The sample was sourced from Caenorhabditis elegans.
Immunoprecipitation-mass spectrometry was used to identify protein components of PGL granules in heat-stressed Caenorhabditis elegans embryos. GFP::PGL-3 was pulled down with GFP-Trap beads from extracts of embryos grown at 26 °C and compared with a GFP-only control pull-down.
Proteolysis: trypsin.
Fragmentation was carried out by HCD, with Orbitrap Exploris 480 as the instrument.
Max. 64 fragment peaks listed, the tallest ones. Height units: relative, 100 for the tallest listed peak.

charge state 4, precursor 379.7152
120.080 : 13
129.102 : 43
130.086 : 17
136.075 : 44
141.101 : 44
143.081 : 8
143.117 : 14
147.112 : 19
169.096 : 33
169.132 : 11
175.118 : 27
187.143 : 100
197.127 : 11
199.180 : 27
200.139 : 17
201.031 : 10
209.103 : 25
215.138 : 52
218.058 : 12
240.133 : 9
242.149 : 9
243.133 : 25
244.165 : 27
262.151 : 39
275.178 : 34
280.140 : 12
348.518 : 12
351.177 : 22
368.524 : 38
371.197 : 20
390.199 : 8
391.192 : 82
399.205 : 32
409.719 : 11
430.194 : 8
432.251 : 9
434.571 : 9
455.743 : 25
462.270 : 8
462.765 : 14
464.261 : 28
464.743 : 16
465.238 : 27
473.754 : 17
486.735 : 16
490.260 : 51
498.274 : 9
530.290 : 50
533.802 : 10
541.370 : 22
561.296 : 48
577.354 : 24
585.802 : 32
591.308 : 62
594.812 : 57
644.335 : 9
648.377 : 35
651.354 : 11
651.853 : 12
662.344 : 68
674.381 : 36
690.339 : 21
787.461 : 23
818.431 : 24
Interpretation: TLLEIQKEEERK
Assignment confidence: 0.99
Mods: none | Molecular formula: C65H114N18O23 | Error: +0.8 ppm | Intensity explained: 35% | Measured neutral mass: 1514.832 Da
Matched peaks: 129.10 (y1-H2O), 130.09 (y1-NH3), 147.11 (y1), 187.14 (a2), 197.13 (b2-H2O), 215.14 (b2), 409.72 (y6^2+), 432.25 (y3), 434.57 (y10^3+), 464.74 (y7-H2O^2+), 465.24 (y7-NH3^2+), 473.75 (y7^2+), 530.29 (y8^2+), 561.30 (y4), 585.80 (y9-H2O^2+), 594.81 (y9^2+), 651.35 (y10^2+), 651.85 (y10^2+ isotope), 690.34 (y5), 818.43 (y6)